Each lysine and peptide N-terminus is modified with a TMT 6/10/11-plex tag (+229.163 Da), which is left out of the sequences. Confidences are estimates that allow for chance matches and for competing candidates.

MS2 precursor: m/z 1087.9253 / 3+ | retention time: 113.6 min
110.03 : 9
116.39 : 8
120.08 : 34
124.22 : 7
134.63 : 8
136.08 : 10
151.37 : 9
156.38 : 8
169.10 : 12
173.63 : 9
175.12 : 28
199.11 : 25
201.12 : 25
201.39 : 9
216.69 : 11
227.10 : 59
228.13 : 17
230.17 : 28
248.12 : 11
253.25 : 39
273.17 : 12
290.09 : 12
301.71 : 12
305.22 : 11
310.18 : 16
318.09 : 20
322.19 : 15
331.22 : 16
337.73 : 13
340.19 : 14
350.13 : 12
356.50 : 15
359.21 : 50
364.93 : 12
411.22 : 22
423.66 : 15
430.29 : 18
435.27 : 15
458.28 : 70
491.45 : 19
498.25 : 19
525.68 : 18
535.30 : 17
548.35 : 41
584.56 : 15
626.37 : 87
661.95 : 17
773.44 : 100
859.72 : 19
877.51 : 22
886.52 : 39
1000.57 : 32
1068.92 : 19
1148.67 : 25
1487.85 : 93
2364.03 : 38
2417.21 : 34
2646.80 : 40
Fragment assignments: 120.08 -> imm. F; 169.10 -> PA internal; 175.12 -> y1; 199.11 -> PE-28 internal; 201.12 -> SI internal; 227.10 -> PE internal; 228.13 -> LN internal; 230.17 -> tag ion; 318.09 -> SDD internal; 322.19 -> y2; 331.22 -> a1; 340.19 -> PEL internal; 359.21 -> b1; 411.22 -> APEL internal; 430.29 -> a2; 435.27 -> y3; 458.28 -> b2; 498.25 -> PELAS internal; 548.35 -> y4; 626.37 -> b4; 773.44 -> b5; 877.51 -> y7; 886.52 -> b6; 1000.57 -> b7; 1148.67 -> y10; 1487.85 -> y13
Proposed peptide: EVPAFLNSSISDDVAPELASLLTDIIFR
Certainty: very likely
Mass error: +4.8 ppm
Bond coverage: 13 of 27
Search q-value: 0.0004

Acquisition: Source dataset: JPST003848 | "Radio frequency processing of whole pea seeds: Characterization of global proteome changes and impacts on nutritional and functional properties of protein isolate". Derived from Lathyrus oleraceus subsp. oleraceus. Sample details: material: seed protein isolate. Proteins were digested with trypsin. Instrument of acquisition: Q Exactive.